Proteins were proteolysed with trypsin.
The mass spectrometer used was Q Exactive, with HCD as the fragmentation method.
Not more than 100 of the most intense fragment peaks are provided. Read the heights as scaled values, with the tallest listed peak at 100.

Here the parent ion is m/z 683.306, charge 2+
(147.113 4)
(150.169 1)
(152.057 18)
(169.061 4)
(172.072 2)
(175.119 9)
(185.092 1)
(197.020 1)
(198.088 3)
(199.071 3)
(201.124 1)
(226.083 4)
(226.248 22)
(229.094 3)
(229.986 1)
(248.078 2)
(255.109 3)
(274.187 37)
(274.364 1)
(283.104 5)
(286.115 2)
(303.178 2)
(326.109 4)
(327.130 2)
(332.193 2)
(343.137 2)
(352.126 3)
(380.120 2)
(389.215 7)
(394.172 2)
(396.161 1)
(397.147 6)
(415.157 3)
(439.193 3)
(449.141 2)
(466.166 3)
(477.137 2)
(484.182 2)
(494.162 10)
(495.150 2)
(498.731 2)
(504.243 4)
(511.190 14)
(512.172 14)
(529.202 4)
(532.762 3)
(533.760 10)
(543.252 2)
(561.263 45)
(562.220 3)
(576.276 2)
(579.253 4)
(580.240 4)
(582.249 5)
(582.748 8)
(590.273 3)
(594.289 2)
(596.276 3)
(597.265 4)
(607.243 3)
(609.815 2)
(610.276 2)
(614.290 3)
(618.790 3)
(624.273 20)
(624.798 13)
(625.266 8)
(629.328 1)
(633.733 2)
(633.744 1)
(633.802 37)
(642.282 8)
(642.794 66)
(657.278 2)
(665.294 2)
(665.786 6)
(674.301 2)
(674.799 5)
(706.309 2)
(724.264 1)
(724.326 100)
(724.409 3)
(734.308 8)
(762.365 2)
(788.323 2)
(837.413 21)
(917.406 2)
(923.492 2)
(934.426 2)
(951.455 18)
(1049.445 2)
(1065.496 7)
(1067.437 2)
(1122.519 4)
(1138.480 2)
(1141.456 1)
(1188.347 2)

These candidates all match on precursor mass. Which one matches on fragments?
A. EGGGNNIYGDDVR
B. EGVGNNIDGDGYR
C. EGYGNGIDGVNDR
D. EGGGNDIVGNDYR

A, i.e. EGGGNNIYGDDVR. Matched b and y ion counts: 15 for A, 3 for B, 3 for C and 8 for D.

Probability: 0.99
Marked peaks:
169.061,b2-H2O
172.072,int(GN)
175.119,y1
226.083,b3-H2O
229.094,int(NN)
274.187,y2
283.104,b4-H2O
286.115,int(GNN)
343.137,int(GGNN)
389.215,y3
397.147,b5-H2O
415.157,b5
504.243,y4
511.190,b6-H2O
512.172,b6-NH3
529.202,b6
543.252,y5-H2O
561.263,y5
590.273,y11++
610.276,y12-NH3++
614.290,a7
618.790,y12++
624.273,b7-H2O
642.282,b7
674.301,prec-H2O++
674.799,prec-NH3++
724.326,y6
788.323,b8-NH3
837.413,y7
934.426,y8-NH3
951.455,y8
1065.496,y9
1122.519,y10